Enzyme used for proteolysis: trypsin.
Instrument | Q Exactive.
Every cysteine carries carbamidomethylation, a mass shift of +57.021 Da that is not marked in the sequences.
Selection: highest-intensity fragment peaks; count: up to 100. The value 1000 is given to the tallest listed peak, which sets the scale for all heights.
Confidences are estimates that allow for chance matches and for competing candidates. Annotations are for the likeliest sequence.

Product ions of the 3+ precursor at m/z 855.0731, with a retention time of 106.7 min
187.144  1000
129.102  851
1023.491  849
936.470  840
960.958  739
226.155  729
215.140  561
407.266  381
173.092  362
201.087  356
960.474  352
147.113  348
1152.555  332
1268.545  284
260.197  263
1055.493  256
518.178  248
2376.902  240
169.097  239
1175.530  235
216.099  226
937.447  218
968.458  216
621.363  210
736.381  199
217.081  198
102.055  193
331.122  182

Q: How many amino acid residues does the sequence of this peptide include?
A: Number of residues: 23.

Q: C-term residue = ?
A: It is lysine (K).

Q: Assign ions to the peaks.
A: 147.11: y1 +K, 260.20: y2 +L, 407.27: y3 +F, 621.36: y5 +DV, 736.38: y6 +D, 936.47: y8 +AE, 1023.49: y9 +S, 1152.56: y10 +E, 960.47: y17++, 215.14: b2 +IT, 1055.49: b10, 129.10: y1-H2O, 187.14: a2, 169.10: internal AP, 173.09: internal EA-CO, 201.09: internal EA, 216.10: internal TN, 217.08: internal ES, 226.16: internal PK, 102.06: immonium E

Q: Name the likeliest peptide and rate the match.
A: ITNDEAPKGEIQDESAEDDVFLK, probability 0.99

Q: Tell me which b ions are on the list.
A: b2 and b10.

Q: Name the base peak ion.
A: m/z 187.144, ion a2, the first 2 residues (IT), charge 1+, minus CO.

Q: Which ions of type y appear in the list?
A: y1, y2, y3, y5, y6, y8, y9, y10 and y17.